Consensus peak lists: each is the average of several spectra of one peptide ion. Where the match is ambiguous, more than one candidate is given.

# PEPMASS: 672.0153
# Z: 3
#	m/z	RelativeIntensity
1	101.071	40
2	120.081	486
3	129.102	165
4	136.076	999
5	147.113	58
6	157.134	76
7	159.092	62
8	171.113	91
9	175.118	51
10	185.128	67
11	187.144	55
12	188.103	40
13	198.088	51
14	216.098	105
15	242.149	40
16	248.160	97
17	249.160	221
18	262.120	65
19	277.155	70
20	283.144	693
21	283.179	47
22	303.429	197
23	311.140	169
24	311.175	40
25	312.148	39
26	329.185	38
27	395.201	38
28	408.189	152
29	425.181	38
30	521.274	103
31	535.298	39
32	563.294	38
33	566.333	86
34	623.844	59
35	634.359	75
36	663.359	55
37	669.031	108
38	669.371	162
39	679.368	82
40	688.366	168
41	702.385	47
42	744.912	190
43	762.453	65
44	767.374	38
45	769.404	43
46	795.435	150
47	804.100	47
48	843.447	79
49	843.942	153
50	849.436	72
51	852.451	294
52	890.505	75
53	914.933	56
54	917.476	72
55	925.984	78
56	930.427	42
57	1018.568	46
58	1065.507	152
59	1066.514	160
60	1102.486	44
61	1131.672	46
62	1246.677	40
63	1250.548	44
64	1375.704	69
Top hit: YFNTIEDLQQKILC[Carbamidomethyl]TK
Match probability: 99%
PTMs: carbamidomethylation on C14
Elemental formula: C90H144N22O28S
Matched intensity: 71%
Residues the ladder does not order: none
Identified fragments: 147.11 -> y_1, 248.16 -> y_2, 408.19 -> y_3, 521.27 -> y_4, 634.36 -> y_5, 762.45 -> y_6, 890.51 -> y_7, 1018.57 -> y_8, 566.33 -> y_9++, 1246.68 -> y_10, 623.84 -> y_10++, 1375.70 -> y_11, 688.37 -> y_11++, 744.91 -> y_12++, 795.44 -> y_13++, 852.45 -> y_14++, 925.98 -> y_15++, 311.14 -> b_2, 425.18 -> b_3, 129.10 -> y_1-H2O, 679.37 -> y_11-H2O++, 843.45 -> y_14-H2O++, 843.94 -> y_14-NH3++, 917.48 -> y_15-NH3++, 283.14 -> a_2, 188.10 -> int(NT-CO), 198.09 -> int(NT-H2O), 216.10 -> int(NT), 242.15 -> int(LQ), 262.12 -> int(FN), 311.18 -> int(NTI-H2O), 329.19 -> int(NTI), 101.07 -> imm. Q, 120.08 -> imm. F, 136.08 -> imm. Y, 312.15 -> b_2 iso1

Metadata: Species: Escherichia coli. Fragmented using HCD.